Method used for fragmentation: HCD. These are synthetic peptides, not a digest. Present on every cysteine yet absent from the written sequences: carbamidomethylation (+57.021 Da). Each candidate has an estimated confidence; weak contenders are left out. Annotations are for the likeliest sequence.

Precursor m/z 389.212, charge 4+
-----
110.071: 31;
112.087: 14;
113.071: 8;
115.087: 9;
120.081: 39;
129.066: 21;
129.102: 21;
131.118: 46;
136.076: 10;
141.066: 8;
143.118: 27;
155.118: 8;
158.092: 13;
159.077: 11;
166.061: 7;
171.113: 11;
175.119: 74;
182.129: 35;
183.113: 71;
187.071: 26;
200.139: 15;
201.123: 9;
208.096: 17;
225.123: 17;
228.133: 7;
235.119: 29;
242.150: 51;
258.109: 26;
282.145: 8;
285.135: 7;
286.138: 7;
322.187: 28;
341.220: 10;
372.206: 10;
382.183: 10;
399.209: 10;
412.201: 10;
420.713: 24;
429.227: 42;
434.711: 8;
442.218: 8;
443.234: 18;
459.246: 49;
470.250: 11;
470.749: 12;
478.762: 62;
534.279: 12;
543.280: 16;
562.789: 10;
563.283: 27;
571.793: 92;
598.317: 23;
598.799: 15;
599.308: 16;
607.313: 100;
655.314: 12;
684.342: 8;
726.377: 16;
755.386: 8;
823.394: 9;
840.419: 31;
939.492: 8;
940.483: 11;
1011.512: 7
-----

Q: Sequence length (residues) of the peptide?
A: The peptide is 13 residues long.

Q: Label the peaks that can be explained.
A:
175.119	y1
322.187	y2
459.246	y3
372.206	y5^2
429.227	y6^2
478.762	y7^2
543.280	y8^2
571.793	y9^2
607.313	y10^2
242.150	b2
341.220	b3
598.317	b6
939.492	b9
158.092	y1-NH3
442.218	y3-NH3
726.377	y5-NH3
840.419	y6-NH3
420.713	y6-NH3^2
470.250	y7-NH3^2
534.279	y8-H2O^2
562.789	y9-H2O^2
563.283	y9-NH3^2
598.799	y10-NH3^2
225.123	b2-NH3
129.066	int(AG)
143.118	int(VA-CO)
159.077	int(GE-CO)
171.113	int(VA)
187.071	int(GE)
200.139	int(QV-CO)
228.133	int(QV)
258.109	int(AGE)
285.135	int(HF)
286.138	int(GEV)
399.209	int(NQR)
110.071	imm(H)
112.087	imm(R-NH3)
120.081	imm(F)
470.749	y7-NH3^2 isotope

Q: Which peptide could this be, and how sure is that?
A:
1. LQVAGEVNQRHFR (confidence 99%)

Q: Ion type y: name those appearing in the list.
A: y1, y2, y3, y5, y6, y7, y8, y9 and y10.